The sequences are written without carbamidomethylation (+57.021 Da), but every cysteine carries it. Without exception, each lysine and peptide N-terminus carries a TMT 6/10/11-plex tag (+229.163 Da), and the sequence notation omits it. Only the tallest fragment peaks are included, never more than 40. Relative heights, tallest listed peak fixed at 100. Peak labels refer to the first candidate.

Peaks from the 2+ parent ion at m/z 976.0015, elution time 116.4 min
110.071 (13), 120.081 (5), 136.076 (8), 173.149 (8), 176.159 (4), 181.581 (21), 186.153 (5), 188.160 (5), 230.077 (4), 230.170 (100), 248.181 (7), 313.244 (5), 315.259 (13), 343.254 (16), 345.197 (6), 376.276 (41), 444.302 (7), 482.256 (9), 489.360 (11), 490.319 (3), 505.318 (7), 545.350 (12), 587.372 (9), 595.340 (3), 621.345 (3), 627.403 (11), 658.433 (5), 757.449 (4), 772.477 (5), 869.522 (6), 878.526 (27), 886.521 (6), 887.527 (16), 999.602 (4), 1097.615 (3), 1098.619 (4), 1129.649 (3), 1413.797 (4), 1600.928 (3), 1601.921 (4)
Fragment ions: y1 (376.276), y2 (489.360), b1 (343.254), b2 (444.302), b3 (545.350), b4 (658.433), b5 (772.477), b6 (886.521), b7 (999.602), a1 (315.259), cleaved tag (230.170)
Best hit: ITTINNIES[Phospho]S[Phospho]IK [very strong, 99%]
Formula: C73[13C]8H143N17[15N]2O31P2
Mass error: +0.1 ppm
Matched intensity: 51%
Source protein: Uncharacterized protein (PF3D7_1122500, Q8IIE1)
Organism: Plasmodium falciparum
Precursor neutral mass: 1949.988 Da
Order taken from the database: E8-S10

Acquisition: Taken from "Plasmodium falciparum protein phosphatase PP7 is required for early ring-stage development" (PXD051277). Source organism: Plasmodium falciparum 3D7. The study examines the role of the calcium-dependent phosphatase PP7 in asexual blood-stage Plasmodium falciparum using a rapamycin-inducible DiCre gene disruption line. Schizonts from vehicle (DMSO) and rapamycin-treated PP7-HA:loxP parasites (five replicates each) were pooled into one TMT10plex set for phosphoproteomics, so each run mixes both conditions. Experimental condition: strain: 3D7 DiCre PP7-HA:loxP; material: schizonts (saponin-lysed parasite pellet); medium: RPMI 1640 with Albumax II in human erythrocytes; extract: SMOAC phosphopeptide enrichment, basic reversed-phase fractionation; tmt channels: vehicle (DMSO) vs rapamycin-induced PP7 disruption, 5 each; fraction: fraction 4. Enzymatic digestion was performed using trypsin. Fragmentation was carried out by HCD, with Orbitrap Eclipse as the instrument.